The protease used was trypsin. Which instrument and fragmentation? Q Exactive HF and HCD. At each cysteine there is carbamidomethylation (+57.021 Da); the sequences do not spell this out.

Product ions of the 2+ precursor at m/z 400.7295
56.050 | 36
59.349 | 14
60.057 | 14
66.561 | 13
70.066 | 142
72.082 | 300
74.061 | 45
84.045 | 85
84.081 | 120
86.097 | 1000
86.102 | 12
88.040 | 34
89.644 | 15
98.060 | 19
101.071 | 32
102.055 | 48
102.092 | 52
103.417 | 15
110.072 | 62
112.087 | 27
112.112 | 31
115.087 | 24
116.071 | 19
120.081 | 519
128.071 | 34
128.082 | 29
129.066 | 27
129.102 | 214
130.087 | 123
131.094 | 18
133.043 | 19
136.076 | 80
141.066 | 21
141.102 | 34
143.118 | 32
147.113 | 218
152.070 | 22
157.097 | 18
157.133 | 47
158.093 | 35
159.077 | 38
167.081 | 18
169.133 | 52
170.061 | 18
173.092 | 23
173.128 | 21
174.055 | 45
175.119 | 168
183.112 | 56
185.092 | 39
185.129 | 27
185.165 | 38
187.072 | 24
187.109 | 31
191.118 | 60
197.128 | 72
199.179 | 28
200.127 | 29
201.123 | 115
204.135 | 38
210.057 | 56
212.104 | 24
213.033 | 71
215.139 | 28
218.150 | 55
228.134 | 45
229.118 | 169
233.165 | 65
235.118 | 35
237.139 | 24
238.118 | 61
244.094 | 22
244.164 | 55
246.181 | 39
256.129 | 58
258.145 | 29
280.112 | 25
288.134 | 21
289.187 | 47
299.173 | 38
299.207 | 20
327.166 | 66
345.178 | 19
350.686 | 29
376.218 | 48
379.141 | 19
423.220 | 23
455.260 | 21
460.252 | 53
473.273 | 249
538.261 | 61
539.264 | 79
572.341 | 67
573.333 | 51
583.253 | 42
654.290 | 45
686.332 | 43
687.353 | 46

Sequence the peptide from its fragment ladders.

Precursor (2+) at m/z 400.7295: neutral mass 799.444 Da.

y series, C-terminal residue first, counted from water plus a proton (19.018):
y1 147.113: +128.095 = K
y2 218.150: +71.037 = A
y3 289.187: +71.037 = A
y4 376.218: +87.031 = S
y5 473.273: +97.055 = P
y6 572.341: +99.068 = V
Beyond the last y ion, up to the whole peptide (MH+): 228.11 = perhaps D + L/I, or E + V, or M + P (order unknown)

Combined: [228.11 Da]VPSAAK. These steps give only the mass of each gap.

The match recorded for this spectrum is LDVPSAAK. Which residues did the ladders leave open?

The gap of 228.11 is LD, calculated 228.111.
Peptide mass: 799.444 Da (calculated).

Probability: 99%
Fragment ions: y1 at 147.113, y2 at 218.150, y3 at 289.187, y4 at 376.218, y5 at 473.273, y5(2+) at 237.139, y6 at 572.341, b2 at 229.118, y1-18 at 129.102, y1-17 at 130.087, y5-18 at 455.260, y5-18(2+) at 228.134, a2 at 201.123, int(SA-18) at 141.066, int(PS-28) at 157.097, int(SA) at 159.077, int(PS-18) at 167.081, int(VP-28) at 169.133, int(PS) at 185.092, int(VP) at 197.128, int(PSA-18) at 238.118, int(PSA) at 256.129, int(PSAA) at 327.166, immonium P at 70.066, immonium V at 72.082, immonium K-17 at 84.081, immonium L/I at 86.097, immonium D at 88.040